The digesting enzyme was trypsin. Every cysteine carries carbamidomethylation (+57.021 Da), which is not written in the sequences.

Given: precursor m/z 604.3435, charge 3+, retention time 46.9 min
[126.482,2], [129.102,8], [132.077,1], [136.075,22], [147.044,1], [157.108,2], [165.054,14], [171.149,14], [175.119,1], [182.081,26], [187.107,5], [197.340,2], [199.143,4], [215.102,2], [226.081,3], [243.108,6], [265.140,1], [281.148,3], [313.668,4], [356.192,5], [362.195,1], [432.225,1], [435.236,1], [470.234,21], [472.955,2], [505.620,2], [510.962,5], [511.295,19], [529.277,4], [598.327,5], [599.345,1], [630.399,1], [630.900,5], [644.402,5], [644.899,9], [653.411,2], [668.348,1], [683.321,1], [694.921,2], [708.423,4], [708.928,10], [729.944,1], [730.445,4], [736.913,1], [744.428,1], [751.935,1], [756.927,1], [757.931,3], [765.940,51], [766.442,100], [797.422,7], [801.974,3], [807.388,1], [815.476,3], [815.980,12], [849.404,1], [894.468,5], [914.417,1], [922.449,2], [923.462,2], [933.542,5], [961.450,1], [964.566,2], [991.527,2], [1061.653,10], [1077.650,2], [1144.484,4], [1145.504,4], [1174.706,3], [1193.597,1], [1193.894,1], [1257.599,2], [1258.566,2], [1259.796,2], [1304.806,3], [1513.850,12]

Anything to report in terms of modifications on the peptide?
No, none.

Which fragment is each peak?
y_1 +Y 182.081, y_2 +V 281.148, b_4 470.234, b_5 +K 598.327, b_8 +PLR 964.566, b_9 +L 1077.650, b_10 +P 1174.706, b_11²⁺ +L 644.402, b_12²⁺ +Q 708.423, b_13²⁺ +D 765.940, b_14²⁺ +V 815.476, b_13-NH3 1513.850, b_13-H2O²⁺ 756.927, imm Y 136.075

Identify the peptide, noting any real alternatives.
RPTDKPLRLPLQDVY, probability 99%

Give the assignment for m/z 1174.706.
The identity of the m/z 1174.706 peak is b_10: the first 10 residues (RPTDKPLRLP), charge 1+.

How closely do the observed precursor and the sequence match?
The mass error is -0.8 ppm, as the calculated m/z is 604.3440.